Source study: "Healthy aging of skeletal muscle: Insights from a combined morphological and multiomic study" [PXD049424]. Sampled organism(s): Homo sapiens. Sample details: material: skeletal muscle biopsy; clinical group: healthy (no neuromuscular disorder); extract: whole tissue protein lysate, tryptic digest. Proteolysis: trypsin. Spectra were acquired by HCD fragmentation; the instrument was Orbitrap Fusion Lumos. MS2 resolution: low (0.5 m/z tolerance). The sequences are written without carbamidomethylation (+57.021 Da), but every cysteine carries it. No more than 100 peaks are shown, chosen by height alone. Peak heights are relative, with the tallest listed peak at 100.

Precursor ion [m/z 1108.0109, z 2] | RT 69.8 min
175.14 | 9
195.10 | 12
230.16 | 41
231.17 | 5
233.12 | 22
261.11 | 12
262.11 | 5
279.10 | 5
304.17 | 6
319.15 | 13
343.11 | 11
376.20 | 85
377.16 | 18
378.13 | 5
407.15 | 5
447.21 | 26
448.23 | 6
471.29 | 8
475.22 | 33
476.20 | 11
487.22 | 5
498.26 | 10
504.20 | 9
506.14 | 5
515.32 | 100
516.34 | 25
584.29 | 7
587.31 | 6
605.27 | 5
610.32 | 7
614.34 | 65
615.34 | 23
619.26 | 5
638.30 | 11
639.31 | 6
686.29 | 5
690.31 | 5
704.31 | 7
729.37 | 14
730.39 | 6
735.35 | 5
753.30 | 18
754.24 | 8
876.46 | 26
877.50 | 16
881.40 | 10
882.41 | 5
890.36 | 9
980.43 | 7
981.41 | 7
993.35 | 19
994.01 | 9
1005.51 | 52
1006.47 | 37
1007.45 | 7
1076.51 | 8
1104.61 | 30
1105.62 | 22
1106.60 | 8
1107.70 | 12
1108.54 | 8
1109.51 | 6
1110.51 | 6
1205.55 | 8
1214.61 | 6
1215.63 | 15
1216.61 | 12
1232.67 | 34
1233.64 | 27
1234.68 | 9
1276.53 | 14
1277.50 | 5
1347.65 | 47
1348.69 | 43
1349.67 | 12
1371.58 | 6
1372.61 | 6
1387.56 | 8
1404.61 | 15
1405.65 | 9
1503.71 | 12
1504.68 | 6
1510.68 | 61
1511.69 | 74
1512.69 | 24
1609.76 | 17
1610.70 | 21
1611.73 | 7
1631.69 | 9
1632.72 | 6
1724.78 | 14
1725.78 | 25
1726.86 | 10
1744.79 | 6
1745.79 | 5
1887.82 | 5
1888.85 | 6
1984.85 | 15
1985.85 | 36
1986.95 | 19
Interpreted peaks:
- 175.14: y1
- 262.11: y2
- 319.15: y3
- 515.32: y5
- 614.34: y6
- 729.37: y7
- 876.46: y8
- 1005.51: y9
- 1104.61: y10
- 1233.64: y11
- 1348.69: y12
- 1511.69: y13
- 1610.70: y14
- 1725.78: y15
- 1985.85: y17
- 230.16: b2
- 605.27: b5
- 704.31: b6
- 498.26: y5-NH3
- 1215.63: y11-H2O
- 587.31: b5-H2O
- 686.29: b6-H2O
- 516.34: y5 iso1
- 615.34: y6 iso1
- 730.39: y7 iso1
- 877.50: y8 iso1
- 1006.47: y9 iso1
- 1105.62: y10 iso1
- 1234.68: y11 iso1
- 1349.67: y12 iso1
- 1512.69: y13 iso1
- 1611.73: y14 iso1
- 1726.86: y15 iso1
- 1986.95: y17 iso1
First choice: TQPYDVYDQ(+0.98)VEFDVPVGSR
Chance of being right: 55%
Other candidates: TQPYDVYDQVEFDVPVGSR isolated at M+1, probability 20%